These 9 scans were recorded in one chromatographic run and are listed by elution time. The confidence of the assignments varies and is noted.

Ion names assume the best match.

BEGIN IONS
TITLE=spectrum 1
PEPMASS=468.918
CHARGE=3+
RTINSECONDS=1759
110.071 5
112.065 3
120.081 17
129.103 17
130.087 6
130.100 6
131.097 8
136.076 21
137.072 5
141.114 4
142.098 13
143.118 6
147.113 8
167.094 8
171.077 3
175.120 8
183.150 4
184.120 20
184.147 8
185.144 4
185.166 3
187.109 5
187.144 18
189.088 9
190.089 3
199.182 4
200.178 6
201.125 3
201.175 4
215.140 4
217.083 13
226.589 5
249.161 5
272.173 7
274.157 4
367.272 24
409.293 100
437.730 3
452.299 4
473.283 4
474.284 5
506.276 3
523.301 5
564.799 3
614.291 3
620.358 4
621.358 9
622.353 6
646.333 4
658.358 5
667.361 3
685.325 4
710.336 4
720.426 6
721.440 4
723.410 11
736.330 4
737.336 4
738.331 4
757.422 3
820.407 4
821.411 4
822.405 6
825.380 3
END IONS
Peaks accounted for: 136.076 immonium Y, 175.120 y1, 249.161 a2, 272.173 y2, 564.799 y9++, 646.333 y10++, 658.358 y5, 757.422 y6
Proposed peptide: LYEELVKEEPR
Certainty: 0.90
Elemental formula: C63H101N15O21; Calculated mass: 1403.7296 Da; Cleavages seen: 6 of 10; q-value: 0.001

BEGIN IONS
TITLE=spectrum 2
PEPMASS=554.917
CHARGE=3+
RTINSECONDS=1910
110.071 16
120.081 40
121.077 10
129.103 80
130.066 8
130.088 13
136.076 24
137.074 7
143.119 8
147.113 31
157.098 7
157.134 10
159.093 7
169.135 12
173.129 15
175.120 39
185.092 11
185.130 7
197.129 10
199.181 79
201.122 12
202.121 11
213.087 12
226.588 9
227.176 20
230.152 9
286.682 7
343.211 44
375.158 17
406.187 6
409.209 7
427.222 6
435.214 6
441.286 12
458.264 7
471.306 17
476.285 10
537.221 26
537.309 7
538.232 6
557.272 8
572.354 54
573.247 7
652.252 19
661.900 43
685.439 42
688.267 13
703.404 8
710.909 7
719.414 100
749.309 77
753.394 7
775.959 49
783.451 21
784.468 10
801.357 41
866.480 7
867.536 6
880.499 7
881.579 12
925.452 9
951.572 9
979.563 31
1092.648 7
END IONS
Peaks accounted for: 110.071 immonium H, 136.076 immonium Y, 175.120 y1, 201.122 a2, 375.158 y6++, 406.187 y3, 537.221 y4, 652.252 y5, 749.309 y6, 801.357 b7
Proposed peptide: IDYHSNAIPDMAC[Carbamidomethyl]R
Certainty: 0.90
Elemental formula: C69H107N21O23S2; Calculated mass: 1661.7290 Da; Cleavages seen: 6 of 13; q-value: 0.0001

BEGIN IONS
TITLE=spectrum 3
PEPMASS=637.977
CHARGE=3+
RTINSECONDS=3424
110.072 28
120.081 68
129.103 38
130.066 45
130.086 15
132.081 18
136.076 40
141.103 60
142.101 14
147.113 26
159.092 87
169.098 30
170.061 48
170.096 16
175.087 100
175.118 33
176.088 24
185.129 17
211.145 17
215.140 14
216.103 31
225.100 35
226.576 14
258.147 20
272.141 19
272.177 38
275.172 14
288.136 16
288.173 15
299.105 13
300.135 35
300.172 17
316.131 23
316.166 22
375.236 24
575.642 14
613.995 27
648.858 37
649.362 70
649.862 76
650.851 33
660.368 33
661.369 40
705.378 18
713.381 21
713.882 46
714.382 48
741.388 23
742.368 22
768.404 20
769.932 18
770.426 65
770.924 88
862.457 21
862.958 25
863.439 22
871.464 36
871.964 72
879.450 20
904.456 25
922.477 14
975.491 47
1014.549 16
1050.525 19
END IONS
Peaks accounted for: 110.072 immonium H, 129.103 y1-H2O, 130.086 y1-NH3, 147.113 y1, 159.092 immonium W, 258.147 y2-NH3, 275.172 y2, 288.136 a2, 316.131 b2, 742.368 y12++, 768.404 y6, 863.439 y14++, 879.450 y7-NH3
Proposed peptide: WELGAC[Carbamidomethyl]WIQHLQDQK
Certainty: 0.90
Elemental formula: C86H126N24O24S; Calculated mass: 1910.9098 Da; Cleavages seen: 6 of 14; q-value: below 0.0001

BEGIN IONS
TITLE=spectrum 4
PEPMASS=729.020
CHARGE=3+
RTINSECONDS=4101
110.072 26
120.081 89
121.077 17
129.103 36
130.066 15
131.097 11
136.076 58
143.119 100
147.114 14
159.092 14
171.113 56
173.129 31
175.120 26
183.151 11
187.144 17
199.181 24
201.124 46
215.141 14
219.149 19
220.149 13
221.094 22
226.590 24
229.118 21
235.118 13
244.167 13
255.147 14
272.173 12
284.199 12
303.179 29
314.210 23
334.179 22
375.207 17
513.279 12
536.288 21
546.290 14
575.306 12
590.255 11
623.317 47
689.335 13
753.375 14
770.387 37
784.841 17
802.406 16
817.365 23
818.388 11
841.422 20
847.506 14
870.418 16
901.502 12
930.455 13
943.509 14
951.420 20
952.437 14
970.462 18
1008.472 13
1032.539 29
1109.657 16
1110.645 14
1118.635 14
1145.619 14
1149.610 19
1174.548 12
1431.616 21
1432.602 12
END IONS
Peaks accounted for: 110.072 immonium H, 120.081 immonium F, 136.076 immonium Y, 143.119 a2, 159.092 immonium W, 171.113 b2, 175.120 y1, 255.147 y2-NH3, 272.173 y2, 284.199 b3, 334.179 GIY internal, 536.288 y4, 623.317 y5, 770.387 y6, 784.841 y12++, 841.422 y7, 951.420 y15++, 970.462 y8, 1431.616 y11
Proposed peptide: GLIGIYHDWC[Carbamidomethyl]EAFSTYPR
Certainty: 0.99
Elemental formula: C101H141N25O28S; Calculated mass: 2184.0099 Da; Cleavages seen: 11 of 17; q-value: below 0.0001

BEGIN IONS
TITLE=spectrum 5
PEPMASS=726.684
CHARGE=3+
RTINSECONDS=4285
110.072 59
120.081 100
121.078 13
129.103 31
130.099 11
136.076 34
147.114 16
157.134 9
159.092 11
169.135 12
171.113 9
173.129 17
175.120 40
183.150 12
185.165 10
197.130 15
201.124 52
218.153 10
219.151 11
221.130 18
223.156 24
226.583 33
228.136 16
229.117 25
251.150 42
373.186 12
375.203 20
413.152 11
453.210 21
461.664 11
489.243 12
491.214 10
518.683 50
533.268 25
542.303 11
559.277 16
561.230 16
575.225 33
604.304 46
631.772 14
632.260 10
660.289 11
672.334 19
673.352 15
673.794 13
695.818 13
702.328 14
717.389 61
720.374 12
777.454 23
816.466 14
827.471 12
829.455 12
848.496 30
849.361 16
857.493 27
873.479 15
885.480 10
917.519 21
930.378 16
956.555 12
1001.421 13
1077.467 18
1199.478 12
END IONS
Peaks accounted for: 120.081 immonium F, 129.103 y1-H2O, 147.114 y1, 201.124 y2-NH3, 218.153 y2, 673.352 y13-H2O++, 777.454 y7, 848.496 y8, 930.378 b9, 1001.421 b10, 1199.478 b12-H2O
Proposed peptide: SPTAEVDDDAESLAFAVELAK
Certainty: 0.90
Elemental formula: C94H148N22O37; Calculated mass: 2177.0376 Da; Cleavages seen: 6 of 20; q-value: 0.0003

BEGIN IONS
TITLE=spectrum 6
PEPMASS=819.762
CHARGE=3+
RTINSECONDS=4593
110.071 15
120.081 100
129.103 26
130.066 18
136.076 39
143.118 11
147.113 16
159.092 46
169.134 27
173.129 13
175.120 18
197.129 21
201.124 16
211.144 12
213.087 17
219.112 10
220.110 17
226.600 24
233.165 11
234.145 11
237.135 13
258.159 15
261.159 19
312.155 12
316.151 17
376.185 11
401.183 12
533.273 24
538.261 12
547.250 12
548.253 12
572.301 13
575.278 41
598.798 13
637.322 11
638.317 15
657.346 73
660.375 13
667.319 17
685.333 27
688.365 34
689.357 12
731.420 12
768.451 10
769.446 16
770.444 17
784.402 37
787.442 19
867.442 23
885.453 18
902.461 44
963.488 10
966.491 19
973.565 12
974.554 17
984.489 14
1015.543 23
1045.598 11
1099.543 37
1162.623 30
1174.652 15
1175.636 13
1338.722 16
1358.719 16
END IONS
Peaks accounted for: 110.071 immonium H, 120.081 immonium F, 129.103 y1-H2O, 147.113 y1, 169.134 PV-CO internal, 173.129 VT-CO internal, 197.129 PV internal, 201.124 VT internal, 213.087 DP internal, 237.135 b2, 261.159 y2, 312.155 VDP internal, 316.151 TVD internal, 376.185 FLD internal, 538.261 b5, 575.278 y5, 598.798 b11++, 667.319 b6-H2O, 685.333 b6, 688.365 y6, 784.402 b7, 787.442 y7, 867.442 b8-H2O, 885.453 b8, 902.461 y8, 1015.543 y9, 1099.543 b10, 1162.623 y10, 1358.719 y12
Proposed peptide: VHVDSFVTVDPVFLDVIGQENK
Certainty: 0.99
Elemental formula: C112H173N27O35; Calculated mass: 2456.2587 Da; Cleavages seen: 15 of 21; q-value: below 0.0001

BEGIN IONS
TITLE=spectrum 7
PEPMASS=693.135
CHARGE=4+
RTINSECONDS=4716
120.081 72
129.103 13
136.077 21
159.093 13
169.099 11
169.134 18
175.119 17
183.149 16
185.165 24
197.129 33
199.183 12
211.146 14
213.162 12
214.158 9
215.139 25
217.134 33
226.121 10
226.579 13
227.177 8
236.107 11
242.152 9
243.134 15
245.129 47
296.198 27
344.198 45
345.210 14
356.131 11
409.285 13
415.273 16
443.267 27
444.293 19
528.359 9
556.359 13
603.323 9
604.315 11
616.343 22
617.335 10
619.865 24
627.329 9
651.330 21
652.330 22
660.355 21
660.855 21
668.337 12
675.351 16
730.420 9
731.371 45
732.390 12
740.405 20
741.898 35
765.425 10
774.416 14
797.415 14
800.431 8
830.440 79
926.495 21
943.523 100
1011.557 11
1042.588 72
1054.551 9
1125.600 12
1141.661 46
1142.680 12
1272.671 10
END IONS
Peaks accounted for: 120.081 immonium F, 129.103 y1-H2O, 185.165 a2, 213.162 b2, 345.210 y3, 604.315 y5, 675.351 y6, 774.416 y7, 1011.557 y10-H2O
Proposed peptide: VLEFISDFGRPTAPLPAAIVAC[Carbamidomethyl]VPTK
Certainty: 0.60

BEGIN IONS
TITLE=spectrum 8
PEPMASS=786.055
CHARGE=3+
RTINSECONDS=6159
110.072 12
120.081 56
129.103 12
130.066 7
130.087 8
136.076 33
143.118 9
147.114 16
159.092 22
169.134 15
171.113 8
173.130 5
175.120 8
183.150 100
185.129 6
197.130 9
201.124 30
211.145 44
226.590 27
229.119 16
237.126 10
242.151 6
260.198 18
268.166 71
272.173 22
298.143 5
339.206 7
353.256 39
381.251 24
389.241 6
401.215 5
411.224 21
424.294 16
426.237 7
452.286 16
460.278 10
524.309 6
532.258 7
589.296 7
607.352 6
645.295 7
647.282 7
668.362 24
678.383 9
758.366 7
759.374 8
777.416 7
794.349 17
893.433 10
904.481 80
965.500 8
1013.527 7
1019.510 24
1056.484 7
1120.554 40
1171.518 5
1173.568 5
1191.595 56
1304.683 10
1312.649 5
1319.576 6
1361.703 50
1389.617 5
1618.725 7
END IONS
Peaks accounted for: 120.081 immonium F, 136.076 immonium Y, 175.120 y1, 201.124 a2, 229.119 b2, 272.173 y2, 401.215 y3, 411.224 b4-H2O, 426.237 PVSAA internal, 524.309 b5-H2O, 532.258 y4, 647.282 y5, 794.349 y6, 893.433 y7, 1056.484 y8, 1171.518 y9, 1389.617 y11, 1618.725 y14
Proposed peptide: DILSIPVSAAAFDYVFDMEPR
Certainty: 0.99
Elemental formula: C108H162N24O33S; Calculated mass: 2355.1457 Da; Cleavages seen: 12 of 20; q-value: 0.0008

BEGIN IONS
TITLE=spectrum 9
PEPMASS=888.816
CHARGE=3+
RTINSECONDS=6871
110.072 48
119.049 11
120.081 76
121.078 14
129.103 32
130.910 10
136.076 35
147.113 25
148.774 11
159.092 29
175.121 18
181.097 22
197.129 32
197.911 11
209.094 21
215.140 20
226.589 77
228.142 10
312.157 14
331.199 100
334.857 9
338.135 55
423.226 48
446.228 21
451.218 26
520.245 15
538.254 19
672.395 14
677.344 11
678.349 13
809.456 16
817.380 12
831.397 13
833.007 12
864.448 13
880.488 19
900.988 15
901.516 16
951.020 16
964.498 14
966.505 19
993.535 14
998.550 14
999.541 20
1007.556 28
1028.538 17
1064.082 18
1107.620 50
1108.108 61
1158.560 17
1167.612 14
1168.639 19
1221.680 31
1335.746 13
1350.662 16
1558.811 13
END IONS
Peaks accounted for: 110.072 immonium H, 129.103 y1-H2O, 147.113 y1, 181.097 a2, 209.094 b2, 331.199 y3, 338.135 b3, 423.226 a4, 446.228 y4, 451.218 b4, 520.245 b5-H2O, 538.254 b5, 672.395 y6, 809.456 y7, 864.448 b8, 880.488 y8, 900.988 y16++, 998.550 y18-H2O++, 1007.556 y18++, 1064.082 y19++, 1107.620 y20++, 1167.612 b21++, 1221.680 y11
Proposed peptide: [Gln->pyro-Glu]-QPEISLNVTEHVLDIIAHILDPSK
Certainty: 0.99
Elemental formula: C120H194N30O38; Calculated mass: 2663.4170 Da; Cleavages seen: 13 of 23; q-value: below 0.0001

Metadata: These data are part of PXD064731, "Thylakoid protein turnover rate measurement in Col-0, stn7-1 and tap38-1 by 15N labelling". Source organism: Arabidopsis thaliana. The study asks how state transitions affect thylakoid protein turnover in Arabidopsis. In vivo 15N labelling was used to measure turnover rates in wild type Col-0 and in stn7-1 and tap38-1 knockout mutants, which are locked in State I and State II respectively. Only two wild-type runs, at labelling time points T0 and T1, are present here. Recorded for this sample: strain: Col-0; genotype: wild type; treatment: 15N metabolic labelling. Proteolysis: trypsin. Tandem mass spectra were obtained on Orbitrap Exploris 240 by means of HCD fragmentation.